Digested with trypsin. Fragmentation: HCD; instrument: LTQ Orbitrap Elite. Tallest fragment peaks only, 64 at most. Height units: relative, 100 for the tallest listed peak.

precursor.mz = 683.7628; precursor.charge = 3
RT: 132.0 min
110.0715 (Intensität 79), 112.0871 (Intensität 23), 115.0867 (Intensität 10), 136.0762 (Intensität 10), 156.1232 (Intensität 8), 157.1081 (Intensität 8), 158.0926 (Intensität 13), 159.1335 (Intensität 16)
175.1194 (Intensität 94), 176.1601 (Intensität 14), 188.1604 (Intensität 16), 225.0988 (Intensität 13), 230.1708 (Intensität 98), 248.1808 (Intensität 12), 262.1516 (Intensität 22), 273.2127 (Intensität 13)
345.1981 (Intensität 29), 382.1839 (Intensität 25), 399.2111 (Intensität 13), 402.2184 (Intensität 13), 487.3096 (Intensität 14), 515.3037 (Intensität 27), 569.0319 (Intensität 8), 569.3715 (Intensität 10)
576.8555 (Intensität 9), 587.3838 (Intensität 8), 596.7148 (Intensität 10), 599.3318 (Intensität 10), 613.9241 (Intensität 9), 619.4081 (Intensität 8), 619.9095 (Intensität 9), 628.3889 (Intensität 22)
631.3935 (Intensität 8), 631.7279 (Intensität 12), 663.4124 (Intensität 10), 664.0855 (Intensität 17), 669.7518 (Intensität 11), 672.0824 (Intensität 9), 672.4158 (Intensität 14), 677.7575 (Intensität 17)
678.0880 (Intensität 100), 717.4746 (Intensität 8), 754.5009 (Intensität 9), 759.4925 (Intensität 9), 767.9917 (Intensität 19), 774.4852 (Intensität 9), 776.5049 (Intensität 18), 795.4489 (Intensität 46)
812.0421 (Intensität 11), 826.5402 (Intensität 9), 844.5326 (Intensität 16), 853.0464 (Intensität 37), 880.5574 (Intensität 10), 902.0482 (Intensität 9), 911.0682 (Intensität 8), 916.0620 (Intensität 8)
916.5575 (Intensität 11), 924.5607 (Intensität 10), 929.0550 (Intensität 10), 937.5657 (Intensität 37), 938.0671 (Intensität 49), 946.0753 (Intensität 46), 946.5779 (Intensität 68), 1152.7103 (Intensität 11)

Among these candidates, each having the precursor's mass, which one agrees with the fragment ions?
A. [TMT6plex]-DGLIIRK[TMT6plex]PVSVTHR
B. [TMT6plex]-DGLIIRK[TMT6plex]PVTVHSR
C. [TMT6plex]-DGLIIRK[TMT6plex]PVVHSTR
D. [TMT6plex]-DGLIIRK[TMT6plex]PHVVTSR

The answer is B, [TMT6plex]-DGLIIRK[TMT6plex]PVTVHSR.

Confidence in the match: secure, 99%
Matched peaks:
678.0880 prec-NH3+++
230.1708 whole tag
175.1194 y1+
110.0715 immonium H
795.4489 y7+
853.0464 y13++
345.1981 b1+
515.3037 b3+
382.1839 y3-NH3+
112.0871 immonium R-NH3
628.3889 b4+
262.1516 y2+
767.9917 y11++
776.5049 b10++
677.7575 prec-H2O+++
844.5326 y13-NH3++
487.3096 a3+
402.2184 b2+
158.0926 y1-NH3+
399.2111 y3+
225.0988 int HS
1152.7103 y8+
569.3715 y13+++ iso1
599.3318 y5+
576.8555 y8++
619.9095 b7-NH3++ iso1
619.4081 b7-NH3++
569.0319 y13+++
157.1081 y1-H2O+
717.4746 b9-NH3++